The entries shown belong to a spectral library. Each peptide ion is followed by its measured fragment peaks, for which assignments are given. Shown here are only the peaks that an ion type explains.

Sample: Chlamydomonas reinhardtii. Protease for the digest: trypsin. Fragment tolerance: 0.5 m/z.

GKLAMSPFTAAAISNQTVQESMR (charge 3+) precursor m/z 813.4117
522.28 168 y4
650.31 289 y5
651.32 115 y5 isotope
749.44 203 y6
750.39 128 y6 isotope
795.35 999 b16^2+
804.22 298 y15^2+
850.47 270 y7
851.45 158 y7 isotope
877.62 122 y16^2+
895.16 137 b18^2+
959.35 214 b19^2+
978.60 119 y8
1023.84 209 b20^2+
1132.92 131 b22^2+
1179.64 145 y10
1180.70 130 y10 isotope
Est. probability: 99%